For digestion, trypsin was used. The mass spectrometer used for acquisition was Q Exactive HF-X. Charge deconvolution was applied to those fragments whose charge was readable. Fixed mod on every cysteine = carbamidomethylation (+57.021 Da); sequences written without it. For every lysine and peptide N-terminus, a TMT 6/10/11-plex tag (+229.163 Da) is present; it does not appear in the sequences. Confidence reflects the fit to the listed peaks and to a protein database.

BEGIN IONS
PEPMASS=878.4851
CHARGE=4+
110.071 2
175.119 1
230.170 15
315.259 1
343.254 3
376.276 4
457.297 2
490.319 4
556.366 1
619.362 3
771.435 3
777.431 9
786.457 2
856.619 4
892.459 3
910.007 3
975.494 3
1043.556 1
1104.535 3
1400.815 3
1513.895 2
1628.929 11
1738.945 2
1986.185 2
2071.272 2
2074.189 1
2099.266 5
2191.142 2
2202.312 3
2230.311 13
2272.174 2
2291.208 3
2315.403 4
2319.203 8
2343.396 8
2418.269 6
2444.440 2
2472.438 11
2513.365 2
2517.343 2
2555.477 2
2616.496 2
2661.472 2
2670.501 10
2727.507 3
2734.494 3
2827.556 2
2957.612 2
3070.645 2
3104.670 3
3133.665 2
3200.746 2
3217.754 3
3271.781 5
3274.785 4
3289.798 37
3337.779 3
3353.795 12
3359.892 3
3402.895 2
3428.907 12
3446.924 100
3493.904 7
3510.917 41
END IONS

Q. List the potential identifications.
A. LNVTEQEKIDKLMIEM[+15.9949]DGTENK
Estimated confidence: very strong
Also possible: n/a

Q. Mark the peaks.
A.
3510.917: prec+
230.170: tag ion
2230.311: b13+
1628.929: b10+
2472.438: b15+
2670.501: b17-CH4SO+
777.431: y5+
2343.396: b14+
2099.266: b12+
376.276: y1+
2315.403: a14+
490.319: y2+
892.459: y6+
2734.494: b17+
619.362: y3+
343.254: b1+
1400.815: b8+
2727.507: b18-CH4SO+
975.494: y7-CH4SO+
1104.535: y8-CH4SO+
2202.312: a13+
3104.670: y21-CH4SO+
1513.895: b9+
1986.185: b11+
2555.477: b16-CH4SO+
2444.440: a15+
2071.272: a12+
2957.612: b20-CH4SO+
457.297: b2+
786.457: b5+
2661.472: y17-CH4SO+
1043.556: b7+
315.259: a1+
556.366: b3+

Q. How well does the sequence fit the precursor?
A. Compared with the calculated m/z (878.4856), the error amounts to -0.6 ppm.

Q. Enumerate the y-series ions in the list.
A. y1, y2, y3, y5 and y6.

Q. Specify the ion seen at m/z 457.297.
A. You are looking at b2+ at m/z 457.297, which corresponds to the first 2 residues (LN), charge 1+.